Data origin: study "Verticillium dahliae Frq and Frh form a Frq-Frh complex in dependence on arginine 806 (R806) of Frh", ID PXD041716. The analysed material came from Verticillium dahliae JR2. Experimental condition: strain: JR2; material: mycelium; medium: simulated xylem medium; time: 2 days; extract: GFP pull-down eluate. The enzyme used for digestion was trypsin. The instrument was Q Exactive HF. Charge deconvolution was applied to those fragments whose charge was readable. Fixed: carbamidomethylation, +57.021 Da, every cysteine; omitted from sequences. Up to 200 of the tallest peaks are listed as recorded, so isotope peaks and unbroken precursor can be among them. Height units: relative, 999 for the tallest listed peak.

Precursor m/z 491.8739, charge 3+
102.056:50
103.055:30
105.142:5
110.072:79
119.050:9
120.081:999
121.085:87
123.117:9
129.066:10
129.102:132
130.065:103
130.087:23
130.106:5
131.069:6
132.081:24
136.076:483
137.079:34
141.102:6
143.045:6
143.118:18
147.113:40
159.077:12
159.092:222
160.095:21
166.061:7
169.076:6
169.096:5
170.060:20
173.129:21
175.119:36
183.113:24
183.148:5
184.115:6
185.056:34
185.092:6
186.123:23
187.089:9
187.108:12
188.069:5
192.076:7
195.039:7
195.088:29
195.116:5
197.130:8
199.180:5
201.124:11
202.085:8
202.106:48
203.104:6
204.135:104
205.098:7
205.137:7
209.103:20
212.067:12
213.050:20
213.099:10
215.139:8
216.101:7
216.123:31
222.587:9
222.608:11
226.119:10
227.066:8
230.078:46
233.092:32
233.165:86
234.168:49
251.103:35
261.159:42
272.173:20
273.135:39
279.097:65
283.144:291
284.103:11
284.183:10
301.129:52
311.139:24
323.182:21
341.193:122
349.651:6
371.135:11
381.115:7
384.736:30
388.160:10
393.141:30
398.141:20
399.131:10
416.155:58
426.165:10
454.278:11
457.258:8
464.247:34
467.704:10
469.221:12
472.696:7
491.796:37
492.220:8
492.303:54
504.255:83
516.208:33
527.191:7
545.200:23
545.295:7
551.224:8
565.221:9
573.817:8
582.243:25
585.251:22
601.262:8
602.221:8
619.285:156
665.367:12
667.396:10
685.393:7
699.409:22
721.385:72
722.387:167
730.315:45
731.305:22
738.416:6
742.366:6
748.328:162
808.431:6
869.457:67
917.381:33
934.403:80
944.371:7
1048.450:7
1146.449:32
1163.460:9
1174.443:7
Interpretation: FYDNWEDYHGK
How sure: firm
PTMs: none | Formula: C69H84N16O21 | Calculated monoisotopic mass: 1472.5997 Da | Precursor mass error: +0.1 ppm | Share of listed intensity explained: 70% | Bonds covered: 9 of 10 | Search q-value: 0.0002 | Source protein: Acetyl-CoA hydrolase (BJF96_g8443, A0A2J8D1F5) | Residues: 338-348 | Organism: Verticillium dahliae | Order not fixed by the main ion series: F1-Y2
Peak labels: Imm-F = 120.08; Imm-Y = 136.08; a2 = 283.14; Imm-W = 159.09; y6 = 748.33; y5 = 619.29; y1-H2O = 129.10; y3 = 341.19; y2 = 204.14; Imm-F isotope = 121.09; y4 = 504.26; y7 = 934.40; Imm-H = 110.07; int. YD = 279.10; int. DNW = 416.16; int. NW = 301.13; Imm-E = 102.06; int. DN = 230.08; y6-H2O = 730.32; y1 = 147.11; int. NW-CO = 273.14; int. YD-CO = 251.10; Imm-Y isotope = 137.08; y7-NH3 = 917.38; y8-NH3^2 = 516.21; y9-NH3 = 1146.45; int. YDN = 393.14; int. HG = 195.09; y9^2 = 582.24; b2 = 311.14; y1-NH3 = 130.09; y2-H2O = 186.12; int. DNWE = 545.20; y6-NH3 = 731.31; y3-H2O = 323.18; Imm-W isotope = 160.10; y2-NH3 = 187.11; y7^2 = 467.70; b3 = 426.17; y9 = 1163.46; y2 isotope = 205.14; y8 = 1048.45; y1-H2O isotope = 130.11